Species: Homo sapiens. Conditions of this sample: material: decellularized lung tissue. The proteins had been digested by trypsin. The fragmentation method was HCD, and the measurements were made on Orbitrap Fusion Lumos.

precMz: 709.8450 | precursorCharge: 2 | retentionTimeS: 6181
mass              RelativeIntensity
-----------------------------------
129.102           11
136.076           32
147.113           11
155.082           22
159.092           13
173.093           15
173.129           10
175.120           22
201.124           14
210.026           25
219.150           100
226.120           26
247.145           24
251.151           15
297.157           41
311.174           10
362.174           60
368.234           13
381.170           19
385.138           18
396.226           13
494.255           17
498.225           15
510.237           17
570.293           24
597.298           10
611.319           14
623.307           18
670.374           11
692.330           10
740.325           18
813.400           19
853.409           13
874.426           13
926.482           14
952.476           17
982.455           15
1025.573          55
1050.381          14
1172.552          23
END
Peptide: FVDMLGWHLETA
Confidence: good
PTMs: none
Molecular formula: C66H95N15O18S
Calculated mass: 1417.6700 Da
Intensity explained: 38%
Bonds covered: 5 of 11
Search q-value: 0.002
Taxon: Homo sapiens
Precursor neutral mass: 1417.675 Da
Ion assignments: 159.09 = Imm-W, 173.09 = y2-H2O, 219.15 = a2, 247.15 = b2, 362.17 = b3, 381.17 = internal GWH, 494.26 = internal LGWH, 570.29 = y5, 813.40 = y7, 926.48 = y8, 1172.55 = y10